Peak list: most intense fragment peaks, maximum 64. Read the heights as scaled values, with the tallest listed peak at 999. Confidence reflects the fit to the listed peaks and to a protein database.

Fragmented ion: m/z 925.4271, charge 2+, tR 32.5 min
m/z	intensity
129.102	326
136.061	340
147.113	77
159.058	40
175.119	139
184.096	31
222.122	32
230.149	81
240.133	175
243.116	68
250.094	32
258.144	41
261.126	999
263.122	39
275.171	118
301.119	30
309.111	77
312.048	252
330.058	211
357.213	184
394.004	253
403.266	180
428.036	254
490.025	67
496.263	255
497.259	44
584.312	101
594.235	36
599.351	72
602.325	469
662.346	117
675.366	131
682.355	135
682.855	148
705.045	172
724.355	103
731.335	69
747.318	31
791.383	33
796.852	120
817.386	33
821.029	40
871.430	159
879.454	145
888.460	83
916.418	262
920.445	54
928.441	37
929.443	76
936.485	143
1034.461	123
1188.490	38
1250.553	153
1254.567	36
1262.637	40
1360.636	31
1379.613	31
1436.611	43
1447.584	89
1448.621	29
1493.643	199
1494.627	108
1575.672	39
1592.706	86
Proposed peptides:
1. EKVGGEGGSEEEGSDKGAK: 0.99
Modifications: none
Calculated monoisotopic mass: 1848.8337 Da
Matched intensity: 30%
Bond coverage: 10 of 18
Measured neutral mass: 1848.840 Da
Stretches of unproven order: E1-K2, G5-E6, G7-E10, G13-D15, G17-A18
Marked peaks:
129.102	326	y1-H2O
136.061	340	none
147.113	77	y1
159.058	40	none
175.119	139	none
184.096	31	none
222.122	32	none
230.149	81	a2
240.133	175	b2-H2O
243.116	68	none
250.094	32	none
258.144	41	b2
261.126	999	none
263.122	39	none
275.171	118	y3
301.119	30	none
309.111	77	none
312.048	252	none
330.058	211	none
357.213	184	b3
394.004	253	none
403.266	180	y4
428.036	254	none
490.025	67	none
496.263	255	none
497.259	44	none
584.312	101	none
594.235	36	none
599.351	72	none
602.325	469	none
662.346	117	y7
675.366	131	none
682.355	135	none
682.855	148	none
705.045	172	none
724.355	103	none
731.335	69	none
747.318	31	y16++
791.383	33	y8
796.852	120	y17++
817.386	33	none
821.029	40	none
871.430	159	none
879.454	145	none
888.460	83	none
916.418	262	p-H2O++
920.445	54	y9
928.441	37	none
929.443	76	none
936.485	143	none
1034.461	123	none
1188.490	38	b12
1250.553	153	y13
1254.567	36	none
1262.637	40	none
1360.636	31	none
1379.613	31	none
1436.611	43	y15
1447.584	89	b15
1448.621	29	none
1493.643	199	y16
1494.627	108	none
1575.672	39	b16
1592.706	86	y17

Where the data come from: Organisms in this study: Macaca mulatta and Rattus norvegicus. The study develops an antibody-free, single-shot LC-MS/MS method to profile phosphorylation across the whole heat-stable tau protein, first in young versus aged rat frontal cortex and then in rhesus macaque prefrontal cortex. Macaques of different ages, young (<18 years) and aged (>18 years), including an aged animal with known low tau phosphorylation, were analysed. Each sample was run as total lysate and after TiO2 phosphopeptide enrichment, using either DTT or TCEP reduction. Sample details: material: dorsolateral prefrontal cortex; time: 28.6 years of age; age group: aged; extract: heat-stable fraction, TiO2 phosphopeptide enrichment. Proteolytic enzyme: trypsin. The instrument used was Q Exactive.